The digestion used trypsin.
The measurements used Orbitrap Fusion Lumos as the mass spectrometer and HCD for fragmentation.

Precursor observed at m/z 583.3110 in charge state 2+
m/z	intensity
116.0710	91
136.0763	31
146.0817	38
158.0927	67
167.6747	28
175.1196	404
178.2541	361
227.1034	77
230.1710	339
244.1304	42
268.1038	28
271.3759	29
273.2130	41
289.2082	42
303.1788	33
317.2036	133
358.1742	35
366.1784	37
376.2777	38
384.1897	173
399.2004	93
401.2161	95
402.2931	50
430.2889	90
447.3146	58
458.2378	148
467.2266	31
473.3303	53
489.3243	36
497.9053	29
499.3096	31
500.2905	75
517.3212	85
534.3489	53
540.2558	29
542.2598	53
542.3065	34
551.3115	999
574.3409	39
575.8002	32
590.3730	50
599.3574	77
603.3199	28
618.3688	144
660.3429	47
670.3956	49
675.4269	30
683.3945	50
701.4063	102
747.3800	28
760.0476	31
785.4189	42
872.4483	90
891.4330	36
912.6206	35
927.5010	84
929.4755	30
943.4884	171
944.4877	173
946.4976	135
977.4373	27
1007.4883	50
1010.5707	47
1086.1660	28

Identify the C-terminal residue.
Arginine, symbol R.

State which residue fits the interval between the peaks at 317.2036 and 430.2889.
The gap amounts to 113.0853; the matching residue is leucine or isoleucine (L/I) at residue mass 113.0841.

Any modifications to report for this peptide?
Yes. Modification entry: a TMT 6/10/11-plex tag on the N-terminus and oxidation on M5.

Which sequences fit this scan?
[TMT6plex]-SLSTM[Oxidation]PER
Reliability: 98%
Other contenders: -

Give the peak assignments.
175.1196: y1
401.2161: y3
317.2036: b1
430.2889: b2
517.3212: b3
618.3688: b4
158.0927: y1-NH3
384.1897: y3-NH3
785.4189: y7-CH4SO
499.3096: b3-H2O
701.4063: b5-CH4SO
927.5010: b7-CH4SO
289.2082: a1
402.2931: a2
489.3243: a3
590.3730: a4
551.3115: prec-CH4SO 2+
230.1710: cleaved tag

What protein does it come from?
Plasmid stabilization system (Dhaf_2329, B8FTC6), residues 47 to 54.

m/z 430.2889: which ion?
Identity of m/z 430.2889: b2 - the first 2 residues (SL), charge 1+.

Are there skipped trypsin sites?
None.